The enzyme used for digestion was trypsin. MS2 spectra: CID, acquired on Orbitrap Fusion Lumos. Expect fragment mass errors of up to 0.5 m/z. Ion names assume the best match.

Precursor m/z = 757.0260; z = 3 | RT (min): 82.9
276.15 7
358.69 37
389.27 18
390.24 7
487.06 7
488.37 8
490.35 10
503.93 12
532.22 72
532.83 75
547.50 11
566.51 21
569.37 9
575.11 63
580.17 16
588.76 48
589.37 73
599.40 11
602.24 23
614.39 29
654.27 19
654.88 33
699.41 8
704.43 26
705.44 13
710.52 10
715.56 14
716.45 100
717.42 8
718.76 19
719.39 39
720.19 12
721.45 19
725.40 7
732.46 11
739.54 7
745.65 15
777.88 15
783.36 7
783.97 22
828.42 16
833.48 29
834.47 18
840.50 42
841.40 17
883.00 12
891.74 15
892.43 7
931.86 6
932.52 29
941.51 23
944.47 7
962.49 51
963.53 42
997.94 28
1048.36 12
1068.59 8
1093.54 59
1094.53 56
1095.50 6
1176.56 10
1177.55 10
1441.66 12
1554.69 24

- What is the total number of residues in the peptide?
  The peptide has 17 residues.

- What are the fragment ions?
  y2 (276.15) | y3 (389.27) | y4 (488.37) | b6^2+ (503.93) | b7^2+ (532.22) | y9^2+ (547.50) | b3 (569.37) | b8^2+ (588.76) | y5 (589.37) | b9^2+ (654.27) | y6 (704.43) | y6 M+1 (705.44) | b10^2+ (718.76) | b4 (732.46) | b11^2+ (783.36) | y7 (833.48) | y7 M+1 (834.47) | b13^2+ (891.74) | b5 (892.43) | b14-18^2+ (931.86) | y8-18 (944.47) | y8 (962.49) | b15^2+ (997.94) | b16^2+ (1048.36) | y9 (1093.54) | b8 (1176.56)

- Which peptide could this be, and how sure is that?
  (+229.16)-HAMYC(+57.02)NGLMEEDTVLTR (very strong)

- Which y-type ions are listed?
  y2, y3, y4, y5, y6, y7, y8 and y9.

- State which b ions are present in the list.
  b3, b4, b5, b6, b7, b8, b9, b10, b11, b13, b15 and b16.